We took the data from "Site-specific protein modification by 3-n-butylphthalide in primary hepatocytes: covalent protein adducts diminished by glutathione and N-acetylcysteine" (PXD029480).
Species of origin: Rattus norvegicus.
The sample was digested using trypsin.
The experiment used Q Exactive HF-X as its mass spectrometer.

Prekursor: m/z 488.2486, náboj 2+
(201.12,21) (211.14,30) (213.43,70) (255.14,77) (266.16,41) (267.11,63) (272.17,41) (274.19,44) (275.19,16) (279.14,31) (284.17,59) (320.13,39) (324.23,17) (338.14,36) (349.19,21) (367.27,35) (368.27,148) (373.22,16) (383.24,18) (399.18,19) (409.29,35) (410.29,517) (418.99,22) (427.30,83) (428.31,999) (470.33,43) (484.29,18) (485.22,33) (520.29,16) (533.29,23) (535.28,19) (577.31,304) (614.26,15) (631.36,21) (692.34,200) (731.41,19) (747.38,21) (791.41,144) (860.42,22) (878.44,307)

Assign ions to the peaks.
272.17 -> y2 | 373.22 -> y3 | 520.29 -> y4 | 577.31 -> y5 | 692.34 -> y6 | 791.41 -> y7 | 860.42 -> y8-H2O | 878.44 -> y8

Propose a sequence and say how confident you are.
{"PSVDGFTPR": 0.99}

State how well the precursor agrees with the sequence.
We calculate m/z 488.2483, so the error is +0.5 ppm.

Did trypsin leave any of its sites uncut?
No missed sites.

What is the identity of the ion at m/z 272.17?
The ion y2 accounts for m/z 272.17: the last 2 residues (PR), charge 1+.